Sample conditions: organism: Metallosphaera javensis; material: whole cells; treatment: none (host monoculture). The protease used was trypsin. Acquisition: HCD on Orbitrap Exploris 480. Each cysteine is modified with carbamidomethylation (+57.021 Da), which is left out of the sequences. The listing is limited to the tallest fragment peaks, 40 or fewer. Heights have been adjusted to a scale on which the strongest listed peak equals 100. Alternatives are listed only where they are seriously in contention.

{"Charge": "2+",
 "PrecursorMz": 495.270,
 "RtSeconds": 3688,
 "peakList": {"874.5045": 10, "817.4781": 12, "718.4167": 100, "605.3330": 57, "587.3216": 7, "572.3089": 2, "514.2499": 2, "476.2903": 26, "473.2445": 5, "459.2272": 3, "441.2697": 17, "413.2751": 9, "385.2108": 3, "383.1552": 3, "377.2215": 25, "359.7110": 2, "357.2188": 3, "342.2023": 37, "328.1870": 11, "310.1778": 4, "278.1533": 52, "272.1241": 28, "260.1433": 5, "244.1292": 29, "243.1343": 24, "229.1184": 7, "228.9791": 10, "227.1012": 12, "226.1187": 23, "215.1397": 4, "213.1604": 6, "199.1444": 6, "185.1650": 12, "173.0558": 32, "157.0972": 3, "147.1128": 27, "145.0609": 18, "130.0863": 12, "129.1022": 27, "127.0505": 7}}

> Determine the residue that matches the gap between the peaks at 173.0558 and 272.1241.
The residue matching the gap of 99.0683 is valine (V), residue mass 99.0684.

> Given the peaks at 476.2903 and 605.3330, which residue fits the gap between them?
A difference of 129.0427 is observed; it matches glutamate (E), residue mass 129.0426.

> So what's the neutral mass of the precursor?
The m/z less the proton mass (1.00728), all multiplied by 2, is 988.525 Da.

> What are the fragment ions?
ion	m/z
y1+	147.1128
y2+	278.1533
y3+	377.2215
y4+	476.2903
y5+	605.3330
y6+	718.4167
y6++	359.7110
y7+	817.4781
y8+	874.5045
b2+	173.0558
b3+	272.1241
b4+	385.2108
b5+	514.2499
y1-H2O+	129.1022
y1-NH3+	130.0863
y2-H2O+	260.1433
y5-H2O+	587.3216
a2+	145.0609
a3+	244.1292
GV internal	157.0972
VL-CO internal	185.1650
VV internal	199.1444
VL internal	213.1604
LE-CO internal	215.1397
EV internal	229.1184
LE internal	243.1343
EVV-H2O internal	310.1778
EVV internal	328.1870
VLE internal	342.2023
VLEV internal	441.2697
EVVM internal	459.2272

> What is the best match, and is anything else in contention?
N(+0.98)GVLEVVMK
Match confidence: 0.99

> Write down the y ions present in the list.
y1, y2, y3, y4, y5, y6, y7 and y8.

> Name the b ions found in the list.
b2, b3, b4 and b5.